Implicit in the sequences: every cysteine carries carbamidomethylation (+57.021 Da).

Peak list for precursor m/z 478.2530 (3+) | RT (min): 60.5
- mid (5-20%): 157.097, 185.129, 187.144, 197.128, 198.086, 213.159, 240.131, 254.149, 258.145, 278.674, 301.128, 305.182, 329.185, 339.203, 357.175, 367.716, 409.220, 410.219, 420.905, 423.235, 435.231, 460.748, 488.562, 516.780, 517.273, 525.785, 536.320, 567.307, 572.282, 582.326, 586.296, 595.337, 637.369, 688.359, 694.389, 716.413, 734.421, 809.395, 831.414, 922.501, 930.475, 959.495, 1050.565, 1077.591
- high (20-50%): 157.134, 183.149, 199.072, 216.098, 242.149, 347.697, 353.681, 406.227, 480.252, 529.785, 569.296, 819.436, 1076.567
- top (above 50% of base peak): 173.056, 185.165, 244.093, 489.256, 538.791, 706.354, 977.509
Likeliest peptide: DGALVGTIHYTGTK, 0.99
Molecular formula: C63H101N17O21
Monoisotopic mass: 1431.7358 Da
Mass error: +1.0 ppm
Intensity explained: 70%
Bond coverage: 10 of 13
From protein: SAHS8 (RvY_02430-1, A0A1D1UJQ1)
Residues: 122-135
Stretches of unproven order: D1-G2, G12-K14
Peak assignments:
y3: 305.18
y4: 406.23
y5: 569.30
y6: 706.35
y6++: 353.68
y7: 819.44
y7++: 410.22
y8++: 460.75
y9: 977.51
y9++: 489.26
y10: 1076.57
y10++: 538.79
y11++: 595.34
y12+++: 420.91
b2: 173.06
b3: 244.09
b4: 357.18
y9-H2O: 959.50
y9-H2O++: 480.25
y10-H2O++: 529.79
a3: 216.10
a4: 329.19
internal VG: 157.10
internal AL-CO: 157.13
internal AL: 185.13
internal LV-CO: 185.17
internal LV: 213.16
internal GAL: 242.15
internal VGT: 258.15
internal HY: 301.13
internal GTIH: 409.22

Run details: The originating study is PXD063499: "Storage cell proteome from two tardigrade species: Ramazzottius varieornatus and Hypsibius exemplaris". Species listed for the study: Ramazzottius varieornatus and Hypsibius exemplaris. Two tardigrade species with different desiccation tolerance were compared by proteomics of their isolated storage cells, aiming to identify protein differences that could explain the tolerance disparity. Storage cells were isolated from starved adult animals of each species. Recorded for this sample: material: storage cells; treatment: starved 48 h. The protease here was trypsin. These are HCD spectra acquired on Orbitrap Exploris 480.